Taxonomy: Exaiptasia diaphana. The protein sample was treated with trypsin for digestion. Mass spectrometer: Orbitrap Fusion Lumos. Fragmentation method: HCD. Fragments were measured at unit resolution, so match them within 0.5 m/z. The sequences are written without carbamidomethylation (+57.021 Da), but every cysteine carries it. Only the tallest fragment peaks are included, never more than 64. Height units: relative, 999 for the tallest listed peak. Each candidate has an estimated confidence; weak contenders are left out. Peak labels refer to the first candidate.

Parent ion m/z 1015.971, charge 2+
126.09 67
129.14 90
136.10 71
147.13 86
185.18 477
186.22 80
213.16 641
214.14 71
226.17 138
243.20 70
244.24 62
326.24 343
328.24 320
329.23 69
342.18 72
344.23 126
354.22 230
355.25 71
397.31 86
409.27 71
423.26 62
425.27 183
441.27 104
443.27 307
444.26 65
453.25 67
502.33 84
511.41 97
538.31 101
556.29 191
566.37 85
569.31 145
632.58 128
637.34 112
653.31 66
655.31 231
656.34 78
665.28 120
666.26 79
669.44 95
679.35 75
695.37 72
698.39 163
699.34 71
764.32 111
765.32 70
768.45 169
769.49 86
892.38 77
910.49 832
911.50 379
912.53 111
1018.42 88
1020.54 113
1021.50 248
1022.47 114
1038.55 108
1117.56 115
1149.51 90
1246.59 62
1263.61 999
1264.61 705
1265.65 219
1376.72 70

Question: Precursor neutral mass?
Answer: A neutral mass of 2029.927 Da follows from (m/z − 1.00728) × 2.

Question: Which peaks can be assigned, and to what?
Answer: y1 = 147.13, y3 = 409.27, y4 = 569.31, y5 = 698.39, y7 = 910.49, y8 = 1038.55, y10 = 1263.61, y10²⁺ = 632.58, y11 = 1376.72, b2 = 213.16, b3 = 328.24, b4 = 443.27, b6 = 655.31, b7 = 768.45, y1-H2O = 129.14, y7-H2O = 892.38, y8-H2O = 1020.54, y8-NH3 = 1021.50, y9-NH3 = 1149.51, y10-NH3 = 1246.59, b4-H2O = 425.27, b6-H2O = 637.34, a2 = 185.18, imm Y = 136.10, b4 M+1 = 444.26, b6 M+1 = 656.34, y5 M+1 = 699.34, b7 M+1 = 769.49, y7 M+1 = 911.50, y8-NH3 M+1 = 1022.47, y10 M+1 = 1264.61

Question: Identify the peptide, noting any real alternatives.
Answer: VIDDPDLPQQPDECYVK
Confidence: 99%

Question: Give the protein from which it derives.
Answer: Methanethiol oxidase (A0A913X4R7), residues 371 to 387.

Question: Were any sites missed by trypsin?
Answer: There are none.

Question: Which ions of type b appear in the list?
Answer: b2, b3, b4, b6 and b7.

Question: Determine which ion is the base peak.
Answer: m/z 1263.61 = y10; the last 10 residues (PQQPDECYVK), charge 1+.